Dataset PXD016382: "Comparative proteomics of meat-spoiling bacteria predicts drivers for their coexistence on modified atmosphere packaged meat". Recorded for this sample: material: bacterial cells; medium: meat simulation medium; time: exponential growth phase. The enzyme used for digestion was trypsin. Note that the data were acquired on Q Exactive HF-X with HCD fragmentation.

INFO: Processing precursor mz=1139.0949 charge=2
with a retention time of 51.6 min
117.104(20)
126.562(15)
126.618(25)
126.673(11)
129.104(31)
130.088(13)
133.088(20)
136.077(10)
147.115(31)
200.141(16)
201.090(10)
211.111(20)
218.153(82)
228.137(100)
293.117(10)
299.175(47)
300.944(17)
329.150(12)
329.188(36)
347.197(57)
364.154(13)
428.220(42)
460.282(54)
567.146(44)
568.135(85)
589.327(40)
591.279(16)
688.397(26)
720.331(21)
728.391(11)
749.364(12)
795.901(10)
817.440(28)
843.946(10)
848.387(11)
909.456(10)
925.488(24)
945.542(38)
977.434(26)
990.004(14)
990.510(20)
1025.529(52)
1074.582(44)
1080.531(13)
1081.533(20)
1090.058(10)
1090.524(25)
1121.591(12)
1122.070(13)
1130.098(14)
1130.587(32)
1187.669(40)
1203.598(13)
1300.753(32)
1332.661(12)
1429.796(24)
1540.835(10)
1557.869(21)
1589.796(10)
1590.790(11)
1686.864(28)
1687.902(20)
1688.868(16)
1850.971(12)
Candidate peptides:
* VQAEYEQELLEKEVEIEAK, confident
Modifications: none; Chemical formula: C100H161N23O37; Calculated mass: 2276.1424 Da; Precursor mass error: +14.4 ppm; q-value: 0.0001; Precursor neutral mass: 2276.175 Da; Order not fixed by the main ion series: V1-Q2
Peak annotations: y1 147.12 | y2 218.15 | y3 347.20 | y4 460.28 | y5 589.33 | y6 688.40 | y7 817.44 | y8 945.54 | y9 1074.58 | y10 1187.67 | y11 1300.75 | y12 1429.80 | y13 1557.87 | y14++ 843.95 | y15++ 925.49 | y16++ 990.00 | y17++ 1025.53 | b2 228.14 | b3 299.18 | b4 428.22 | b5 591.28 | b6 720.33 | b7 848.39 | b8 977.43 | b9 1090.52 | b10 1203.60 | b11 1332.66 | b13 1589.80 | b14 1688.87 | b15++ 909.46 | y1-H2O 129.10 | y1-NH3 130.09 | y3-H2O 329.19 | y13-NH3 1540.84 | b2-NH3 211.11 | a2 200.14 | parent-H2O++ 1130.10 | parent-NH3++ 1130.59 | internal AE 201.09 | internal EY 293.12 | internal QAE 329.15 | internal AEY 364.15 | immonium Y 136.08 | y16++ isotope 990.51 | b13 isotope 1590.79